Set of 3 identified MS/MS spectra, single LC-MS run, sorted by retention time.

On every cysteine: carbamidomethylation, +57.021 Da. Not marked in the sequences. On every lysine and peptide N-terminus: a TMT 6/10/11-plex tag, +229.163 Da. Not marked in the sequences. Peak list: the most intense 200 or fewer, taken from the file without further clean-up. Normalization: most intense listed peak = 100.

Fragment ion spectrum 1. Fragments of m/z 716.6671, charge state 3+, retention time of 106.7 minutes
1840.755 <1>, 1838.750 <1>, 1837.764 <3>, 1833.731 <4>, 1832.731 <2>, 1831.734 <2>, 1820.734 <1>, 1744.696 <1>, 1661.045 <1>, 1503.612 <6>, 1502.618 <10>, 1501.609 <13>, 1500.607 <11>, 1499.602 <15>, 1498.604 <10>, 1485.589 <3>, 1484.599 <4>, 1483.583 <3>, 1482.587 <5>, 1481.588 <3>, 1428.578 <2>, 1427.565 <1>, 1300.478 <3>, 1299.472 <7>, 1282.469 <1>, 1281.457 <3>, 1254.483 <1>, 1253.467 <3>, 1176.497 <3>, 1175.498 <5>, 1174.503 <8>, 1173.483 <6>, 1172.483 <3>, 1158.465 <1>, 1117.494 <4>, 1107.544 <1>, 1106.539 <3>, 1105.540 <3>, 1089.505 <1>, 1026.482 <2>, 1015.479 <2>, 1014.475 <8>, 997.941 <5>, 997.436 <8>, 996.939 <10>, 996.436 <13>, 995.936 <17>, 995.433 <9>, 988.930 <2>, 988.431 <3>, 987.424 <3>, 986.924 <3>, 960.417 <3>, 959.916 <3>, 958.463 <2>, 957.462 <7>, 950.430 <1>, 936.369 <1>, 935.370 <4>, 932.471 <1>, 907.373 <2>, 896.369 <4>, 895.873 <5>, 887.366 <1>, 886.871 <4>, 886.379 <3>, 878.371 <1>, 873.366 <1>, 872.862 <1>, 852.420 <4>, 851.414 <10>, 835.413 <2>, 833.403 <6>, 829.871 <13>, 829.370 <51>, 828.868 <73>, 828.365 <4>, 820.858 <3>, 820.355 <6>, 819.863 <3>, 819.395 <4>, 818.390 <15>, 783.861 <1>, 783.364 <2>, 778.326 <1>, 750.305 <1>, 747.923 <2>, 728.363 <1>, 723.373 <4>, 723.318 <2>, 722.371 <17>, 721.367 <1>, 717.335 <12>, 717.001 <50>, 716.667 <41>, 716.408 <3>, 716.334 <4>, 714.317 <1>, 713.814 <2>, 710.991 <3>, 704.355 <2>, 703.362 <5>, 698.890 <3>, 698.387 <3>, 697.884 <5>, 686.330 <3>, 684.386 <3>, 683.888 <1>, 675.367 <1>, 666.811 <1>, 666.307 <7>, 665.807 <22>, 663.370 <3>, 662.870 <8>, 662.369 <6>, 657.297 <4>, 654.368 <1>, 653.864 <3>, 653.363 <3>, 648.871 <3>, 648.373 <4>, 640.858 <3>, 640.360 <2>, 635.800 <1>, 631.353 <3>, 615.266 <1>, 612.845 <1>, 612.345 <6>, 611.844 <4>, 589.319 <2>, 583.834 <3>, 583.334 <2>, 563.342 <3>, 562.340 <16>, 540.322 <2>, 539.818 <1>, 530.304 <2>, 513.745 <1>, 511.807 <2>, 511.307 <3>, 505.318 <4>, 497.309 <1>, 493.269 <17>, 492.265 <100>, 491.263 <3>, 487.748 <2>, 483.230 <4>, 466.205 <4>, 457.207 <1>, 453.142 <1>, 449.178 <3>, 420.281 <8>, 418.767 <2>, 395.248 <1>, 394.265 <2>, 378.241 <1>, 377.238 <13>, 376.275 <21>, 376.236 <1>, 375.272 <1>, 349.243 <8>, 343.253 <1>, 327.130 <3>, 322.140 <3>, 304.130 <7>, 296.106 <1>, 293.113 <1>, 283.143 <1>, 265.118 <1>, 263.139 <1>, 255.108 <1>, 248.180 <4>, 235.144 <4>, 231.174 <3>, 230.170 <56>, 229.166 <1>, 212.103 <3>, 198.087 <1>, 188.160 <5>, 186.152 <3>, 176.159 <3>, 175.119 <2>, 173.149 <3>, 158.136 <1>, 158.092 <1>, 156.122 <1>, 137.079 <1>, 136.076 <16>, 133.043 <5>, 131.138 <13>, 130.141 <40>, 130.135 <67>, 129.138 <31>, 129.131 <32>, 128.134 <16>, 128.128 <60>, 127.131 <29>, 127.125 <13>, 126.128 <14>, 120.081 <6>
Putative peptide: FDPNDRCYECGEK
Posterior probability: 0.99
Calculated monoisotopic mass: 2146.9818 Da
Precursor mass error: -1.1 ppm
Share of listed intensity explained: 71%
Order not shown by the fragments: none
Assignments: b2 (492.265), y11 2+ (828.868), tag reporter (130.135), tag reporter (128.128), intact tag (230.170), y11 2+ M+1 (829.370), parent 3+ M+1 (717.001), parent 3+ (716.667), tag reporter (130.141), tag reporter (129.131), tag reporter (129.138), tag reporter (127.131), y8 2+ (665.807), y1 (376.275), y4 (722.371), b2 M+1 (493.269), immonium Y (136.076), tag reporter (128.134), y3 (562.340), b5 (818.390), tag reporter (126.128), tag reporter (131.138), y11 2+ M+2 (829.871), b1 (377.238), tag reporter (127.125), parent 3+ M+2 (717.335), y5 (851.414), a1 (349.243), y7 (1174.503), y6 (1014.475), y8 2+ M+1 (666.307), b6-NH3 (957.462), y11-NH3 2+ (820.355), immonium F (120.081), y5-H2O (833.403), immonium C(cam) (133.043), y7 M+1 (1175.498), b4 (703.362), b7-NH3 (1117.494), y8-NH3 2+ (657.297), y2 (505.318), y5 M+1 (852.420), b5 M+1 (819.395), y4 M+1 (723.373), internal PNDR (483.230), b12 2+ (886.871), y11-H2O 2+ (819.863), internal DPN (327.130), parent-NH3 3+ (710.991), y3 M+1 (563.342), y12 2+ (886.379), intact tag M+1 (231.174), y11-NH3 2+ M+1 (820.858), internal PN (212.103), y7 M+2 (1176.497), b4-NH3 (686.330), y6 M+1 (1015.479), b6 2+ (487.748), b9 2+ (713.814), y4-H2O (704.355), b6-NH3 M+1 (958.463), y9 2+ (723.318), b3 (589.319), b12 2+ M+1 (887.366), internal CYE (453.142), b1 M+1 (378.241), a4 (675.367), internal YE-CO (265.118), internal YE (293.113), b9 2+ M+1 (714.317), y8 2+ M+2 (666.811), immonium Y M+1 (137.079)

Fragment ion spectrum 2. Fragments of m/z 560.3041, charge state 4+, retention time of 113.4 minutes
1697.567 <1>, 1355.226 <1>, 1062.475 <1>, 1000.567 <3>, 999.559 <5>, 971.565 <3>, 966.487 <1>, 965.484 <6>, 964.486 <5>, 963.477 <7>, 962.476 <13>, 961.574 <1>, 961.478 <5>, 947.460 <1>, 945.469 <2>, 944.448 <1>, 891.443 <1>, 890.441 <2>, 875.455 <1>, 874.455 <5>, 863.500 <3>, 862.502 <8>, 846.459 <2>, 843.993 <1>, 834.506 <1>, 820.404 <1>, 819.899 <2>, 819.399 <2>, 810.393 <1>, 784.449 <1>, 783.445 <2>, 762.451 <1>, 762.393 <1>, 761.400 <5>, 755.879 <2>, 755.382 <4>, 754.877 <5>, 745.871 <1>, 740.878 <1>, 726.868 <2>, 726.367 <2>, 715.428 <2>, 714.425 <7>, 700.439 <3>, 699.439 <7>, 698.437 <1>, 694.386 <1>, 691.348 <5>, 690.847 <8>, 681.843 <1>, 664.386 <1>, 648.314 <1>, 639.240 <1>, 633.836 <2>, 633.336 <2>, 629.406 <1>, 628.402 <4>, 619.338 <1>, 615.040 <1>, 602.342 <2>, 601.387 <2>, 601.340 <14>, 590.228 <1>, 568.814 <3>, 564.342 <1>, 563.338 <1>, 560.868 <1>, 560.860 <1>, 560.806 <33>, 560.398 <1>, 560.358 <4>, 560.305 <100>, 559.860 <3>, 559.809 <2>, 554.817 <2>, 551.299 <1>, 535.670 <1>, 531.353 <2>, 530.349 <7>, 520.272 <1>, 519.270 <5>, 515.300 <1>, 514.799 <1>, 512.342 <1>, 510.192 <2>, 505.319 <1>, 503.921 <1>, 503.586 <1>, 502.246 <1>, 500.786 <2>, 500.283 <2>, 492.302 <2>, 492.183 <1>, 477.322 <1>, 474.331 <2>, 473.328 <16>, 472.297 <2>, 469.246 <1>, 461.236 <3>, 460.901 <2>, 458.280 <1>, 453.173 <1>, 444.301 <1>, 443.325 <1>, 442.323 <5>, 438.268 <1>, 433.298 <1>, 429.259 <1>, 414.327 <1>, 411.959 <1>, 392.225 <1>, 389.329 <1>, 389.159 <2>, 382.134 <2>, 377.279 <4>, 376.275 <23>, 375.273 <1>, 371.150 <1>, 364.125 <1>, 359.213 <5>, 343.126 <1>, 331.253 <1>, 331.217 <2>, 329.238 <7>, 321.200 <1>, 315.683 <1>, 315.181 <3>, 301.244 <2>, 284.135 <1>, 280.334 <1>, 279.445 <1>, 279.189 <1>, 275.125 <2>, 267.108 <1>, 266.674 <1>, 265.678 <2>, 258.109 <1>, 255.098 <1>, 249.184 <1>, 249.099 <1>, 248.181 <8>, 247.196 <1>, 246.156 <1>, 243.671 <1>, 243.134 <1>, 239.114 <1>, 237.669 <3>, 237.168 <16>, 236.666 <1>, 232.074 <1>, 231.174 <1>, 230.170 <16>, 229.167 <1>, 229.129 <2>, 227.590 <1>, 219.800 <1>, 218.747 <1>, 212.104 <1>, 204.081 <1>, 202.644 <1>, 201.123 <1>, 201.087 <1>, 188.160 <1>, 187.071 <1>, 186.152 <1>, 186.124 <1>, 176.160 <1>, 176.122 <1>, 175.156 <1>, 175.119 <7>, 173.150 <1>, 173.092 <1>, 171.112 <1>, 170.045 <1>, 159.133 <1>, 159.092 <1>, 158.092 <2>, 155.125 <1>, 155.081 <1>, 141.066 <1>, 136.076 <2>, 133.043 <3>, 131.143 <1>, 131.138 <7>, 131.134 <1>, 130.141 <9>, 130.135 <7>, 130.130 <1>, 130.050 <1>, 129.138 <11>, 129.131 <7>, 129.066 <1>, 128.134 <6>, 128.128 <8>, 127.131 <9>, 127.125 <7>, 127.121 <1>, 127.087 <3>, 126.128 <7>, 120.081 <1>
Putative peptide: VIWAYHHEDAGEAGPK
Posterior probability: 0.90
Calculated monoisotopic mass: 2237.1635 Da
Precursor mass error: +10.6 ppm
Share of listed intensity explained: 48%
Order not shown by the fragments: none
Assignments: y1 (376.275), y2 (473.328), y2 2+ (237.168), intact tag (230.170), tag reporter (129.138), tag reporter (127.131), tag reporter (130.141), b9 2+ (690.847), tag reporter (128.128), b5 (862.502), b4 (699.439), tag reporter (131.138), tag reporter (129.131), tag reporter (130.135), b1 (329.238), y3 (530.349), tag reporter (127.125), tag reporter (126.128), tag reporter (128.134), b11 2+ (754.877), b2 (442.323), b6 (999.559), b9 2+ M+1 (691.348), y1 M+1 (377.279), b3 (628.402), b11 2+ M+1 (755.382), b6 M+1 (1000.567), b9 3+ M+1 (461.236), a6 (971.565), y2 2+ M+1 (237.669), b5 M+1 (863.500), internal GP-CO (127.087), b7 2+ (568.814), b4 M+1 (700.439), internal HED (382.134), b12 2+ (819.399), a1 (301.244), y4 (601.387), b8 2+ (633.336), b8 2+ M+1 (633.836), b12 2+ M+1 (819.899), b9 3+ (460.901), b10 2+ M+1 (726.868), internal HH (275.125), y2 M+1 (474.331), b11 2+ M+2 (755.879), y3 M+1 (531.353), b6 2+ (500.283), b10 2+ (726.367), immonium Y (136.076), y3 2+ (265.678), b6 2+ M+1 (500.786), a5 (834.506), internal HE (267.108), internal DA (187.071), immonium W (159.092), b9-H2O 2+ (681.843), internal HED-H2O (364.125), internal HEDA (453.173), a2 (414.327), b3 M+1 (629.406), b12 2+ M+2 (820.404), internal GP (155.081), intact tag M+1 (231.174), b12-H2O 2+ (810.393), internal HE-H2O (249.099), internal HE-CO (239.114), b11 3+ (503.586), b11-H2O 2+ (745.871), tag reporter (131.143), y3-H2O (512.342), internal EA (201.087), b11 3+ M+1 (503.921), internal AGE (258.109), tag reporter (130.130), b2 M+1 (443.325), tag reporter (127.121), tag reporter (131.134), internal AG (129.066), internal EA-CO (173.092)

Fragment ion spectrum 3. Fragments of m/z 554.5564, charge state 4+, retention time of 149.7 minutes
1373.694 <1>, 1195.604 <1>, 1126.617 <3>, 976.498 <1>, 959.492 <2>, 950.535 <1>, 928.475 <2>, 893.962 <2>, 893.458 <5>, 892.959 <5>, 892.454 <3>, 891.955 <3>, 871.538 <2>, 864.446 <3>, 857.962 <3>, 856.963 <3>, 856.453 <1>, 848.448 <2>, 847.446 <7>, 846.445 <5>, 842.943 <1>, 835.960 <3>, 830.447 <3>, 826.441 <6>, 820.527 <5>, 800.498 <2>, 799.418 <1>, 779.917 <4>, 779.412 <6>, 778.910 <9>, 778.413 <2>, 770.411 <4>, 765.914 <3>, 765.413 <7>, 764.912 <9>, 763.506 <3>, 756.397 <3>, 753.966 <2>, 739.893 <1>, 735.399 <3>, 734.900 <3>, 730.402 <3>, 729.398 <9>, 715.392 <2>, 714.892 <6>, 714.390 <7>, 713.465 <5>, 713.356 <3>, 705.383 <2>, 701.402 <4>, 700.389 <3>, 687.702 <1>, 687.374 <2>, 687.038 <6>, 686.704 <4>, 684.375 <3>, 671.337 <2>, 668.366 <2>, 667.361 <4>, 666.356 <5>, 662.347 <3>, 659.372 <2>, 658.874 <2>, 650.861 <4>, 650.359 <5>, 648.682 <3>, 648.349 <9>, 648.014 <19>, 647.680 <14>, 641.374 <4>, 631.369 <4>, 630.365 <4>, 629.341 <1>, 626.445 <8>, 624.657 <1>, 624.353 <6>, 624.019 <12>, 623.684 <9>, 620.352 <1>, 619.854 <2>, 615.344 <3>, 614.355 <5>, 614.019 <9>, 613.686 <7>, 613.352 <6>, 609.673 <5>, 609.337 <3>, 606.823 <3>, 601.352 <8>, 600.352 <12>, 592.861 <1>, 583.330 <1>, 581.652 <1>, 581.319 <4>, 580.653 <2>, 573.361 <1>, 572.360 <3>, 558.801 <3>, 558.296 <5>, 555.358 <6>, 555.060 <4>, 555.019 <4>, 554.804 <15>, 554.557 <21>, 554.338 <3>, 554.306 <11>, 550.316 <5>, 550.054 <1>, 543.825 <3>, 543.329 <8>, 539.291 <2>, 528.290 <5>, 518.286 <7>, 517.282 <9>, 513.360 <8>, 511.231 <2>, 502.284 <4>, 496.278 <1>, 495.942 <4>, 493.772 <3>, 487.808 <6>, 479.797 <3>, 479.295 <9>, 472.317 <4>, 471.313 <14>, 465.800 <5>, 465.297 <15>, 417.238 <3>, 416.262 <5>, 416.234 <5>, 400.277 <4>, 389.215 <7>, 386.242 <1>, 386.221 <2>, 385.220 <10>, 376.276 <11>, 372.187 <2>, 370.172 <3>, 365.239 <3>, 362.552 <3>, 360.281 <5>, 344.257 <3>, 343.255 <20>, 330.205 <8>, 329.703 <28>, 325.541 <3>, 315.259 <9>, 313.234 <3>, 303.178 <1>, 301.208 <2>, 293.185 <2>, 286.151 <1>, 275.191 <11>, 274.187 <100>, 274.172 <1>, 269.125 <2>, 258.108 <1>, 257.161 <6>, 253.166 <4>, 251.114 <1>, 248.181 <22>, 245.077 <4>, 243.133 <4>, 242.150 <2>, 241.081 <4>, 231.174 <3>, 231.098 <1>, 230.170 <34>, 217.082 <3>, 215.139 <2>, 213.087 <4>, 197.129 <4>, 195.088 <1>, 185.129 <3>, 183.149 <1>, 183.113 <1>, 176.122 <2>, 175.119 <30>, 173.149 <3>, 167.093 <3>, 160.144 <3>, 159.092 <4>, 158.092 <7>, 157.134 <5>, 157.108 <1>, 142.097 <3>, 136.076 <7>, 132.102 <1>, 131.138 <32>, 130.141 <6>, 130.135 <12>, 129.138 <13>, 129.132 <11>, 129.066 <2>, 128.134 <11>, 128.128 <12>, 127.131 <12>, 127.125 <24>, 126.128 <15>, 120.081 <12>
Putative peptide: IQEETERLAQELRDVR at M+1
Posterior probability: 0.99
Calculated monoisotopic mass: 2213.1967 Da
Share of listed intensity explained: 61%
Order not shown by the fragments: L12-R13
Assignments: y2 (274.187), intact tag (230.170), tag reporter (131.138), y1 (175.119), y5 2+ (329.703), tag reporter (127.125), parent 4+ M+1 (554.557), b1 (343.255), b14 3+ M+1 (648.014), tag reporter (126.128), parent 4+ M+2 (554.804), b14 3+ (647.680), b2 (471.313), tag reporter (129.138), tag reporter (130.135), tag reporter (128.128), tag reporter (127.131), b3 (600.352), tag reporter (128.134), parent 4+ (554.306), y2 M+1 (275.191), tag reporter (129.132), y6-H2O 2+ (385.220), b11 2+ (778.910), a1 (315.259), b4 (729.398), b14 3+ M+2 (648.349), y5 2+ M+1 (330.205), b3 M+1 (601.352), y3 (389.215), y1-NH3 (158.092), b10 2+ (714.390), y2-NH3 (257.161), tag reporter (130.141), b10 2+ M+1 (714.892), b12-H2O 2+ (826.441), b11 2+ M+1 (779.412), y9 2+ (550.316), b9 2+ (650.359), internal LA-CO (157.134), b7 2+ (558.296), y4-NH3 (528.290), b13 3+ M+1 (609.673), y12 3+ (495.942), internal ET-H2O (213.087), y6-NH3 (770.411), b2 M+1 (472.317), y5-NH3 (641.374), b11 2+ M+2 (779.917), internal EL (243.133), a4 (701.402), parent 4+ M+3 (555.060), b9 2+ M+1 (650.861), a3 (572.360), b4 M+1 (730.402), y11-NH3 2+ (684.375), y12-NH3 2+ (734.900), y8 2+ (493.772), b14 3+ M+3 (648.682), b7 2+ M+1 (558.801), internal LA (185.129), intact tag M+1 (231.174), y12-NH3 2+ M+1 (735.399), b5 (830.447), b1 M+1 (344.257), b13 3+ (609.337), b10 2+ M+2 (715.392), y1 M+1 (176.122), b6 (959.492), y10-NH3 2+ (619.854), y3-NH3 (372.187), b10-H2O 2+ (705.383), internal EL-CO (215.139), y12 3+ M+1 (496.278), internal QE (258.108), internal ER (286.151), y1-H2O (157.108), b3-NH3 (583.330), y15 3+ (624.657), parent-NH3 4+ (550.054), internal ET (231.098), y10-NH3 2+ M+1 (620.352), a3 M+1 (573.361), y13-NH3 2+ (799.418)

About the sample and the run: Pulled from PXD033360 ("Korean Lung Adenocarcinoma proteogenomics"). Species sampled: Homo sapiens. Experimental condition: material: lung tissue; clinical group: never-smoker lung adenocarcinoma without EGFR or ALK alteration; extract: tryptic peptides, high-pH reversed-phase fraction, global proteome; fraction: 2. For digestion, trypsin was used. The measurements used Q Exactive as the mass spectrometer and HCD for fragmentation.